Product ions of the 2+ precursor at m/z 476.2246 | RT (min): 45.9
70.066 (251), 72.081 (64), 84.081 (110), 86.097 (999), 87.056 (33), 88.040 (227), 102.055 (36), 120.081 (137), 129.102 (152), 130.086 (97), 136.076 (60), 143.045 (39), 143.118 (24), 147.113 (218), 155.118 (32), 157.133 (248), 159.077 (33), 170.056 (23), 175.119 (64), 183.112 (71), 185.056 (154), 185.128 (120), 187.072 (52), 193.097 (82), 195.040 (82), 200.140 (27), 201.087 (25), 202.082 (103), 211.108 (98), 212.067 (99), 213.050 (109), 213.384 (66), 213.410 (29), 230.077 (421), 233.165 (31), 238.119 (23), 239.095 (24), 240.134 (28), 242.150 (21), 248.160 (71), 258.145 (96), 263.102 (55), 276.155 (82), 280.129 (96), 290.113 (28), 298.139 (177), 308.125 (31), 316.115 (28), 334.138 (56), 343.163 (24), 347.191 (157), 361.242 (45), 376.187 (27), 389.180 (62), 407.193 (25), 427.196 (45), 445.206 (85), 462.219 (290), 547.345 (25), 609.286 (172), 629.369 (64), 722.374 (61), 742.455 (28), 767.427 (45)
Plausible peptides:
#1 DNLFDAEK, probability 0.99
Chemical formula: C41H62N10O16
Monoisotopic mass: 950.4345 Da
Precursor error: +0.1 ppm
Share of listed intensity explained: 61%
Bond coverage: 6 of 7
Residues the ladder does not order: D1-N2
Fragment annotation: 147.113 y_1+, 276.155 y_2+, 347.191 y_3+, 462.219 y_4+, 609.286 y_5+, 722.374 y_6+, 230.077 b_2+, 343.163 b_3+, 129.102 y_1-H2O+, 130.086 y_1-NH3+, 258.145 y_2-H2O+, 212.067 b_2-H2O+, 213.050 b_2-NH3+, 88.040 a_1+, 202.082 a_2+, 159.077 DA-CO internal, 187.072 DA internal, 201.087 AE internal, 263.102 FD internal, 316.115 DAE internal, 334.138 FDA internal, 376.187 LFD internal, 84.081 imm(K-NH3), 86.097 imm(L/I), 87.056 imm(N), 102.055 imm(E), 120.081 imm(F)

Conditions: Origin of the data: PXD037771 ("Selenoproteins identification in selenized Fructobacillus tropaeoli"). organism=Fructobacillus tropaeoli. The sample: strain: CRL 2034; material: cell-free extract; medium: MRSf; time: 24 h growth; extract: size-exclusion chromatography selenium peak fraction, trypsin digest. Digestion was done with trypsin. Acquisition details: instrument Q Exactive HF, fragmentation HCD.